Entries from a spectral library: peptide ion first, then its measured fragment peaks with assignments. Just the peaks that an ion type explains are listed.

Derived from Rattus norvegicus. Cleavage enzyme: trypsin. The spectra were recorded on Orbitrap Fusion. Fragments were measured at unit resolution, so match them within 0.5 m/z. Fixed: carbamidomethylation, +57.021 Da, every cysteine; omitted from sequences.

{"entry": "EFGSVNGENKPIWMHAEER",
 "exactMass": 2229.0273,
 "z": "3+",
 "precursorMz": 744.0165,
 "peaks": [[159.10, 25, "W immonium"], [175.10, 40, "y1"], [249.13, 80, "a2"], [259.09, 37, "b2-H2O"], [277.09, 14, "b2"], [304.20, 35, "y2"], [321.13, 14, "y5^2"], [403.19, 16, "b4-H2O"], [504.23, 22, "y4"], [641.29, 35, "y5"], [772.31, 38, "y6"], [958.45, 38, "y7"], [959.41, 18, "y7+i"], [1071.55, 12, "y8"], [1168.62, 100, "y9"], [1169.57, 57, "y9+i"]]}
Confidence: confident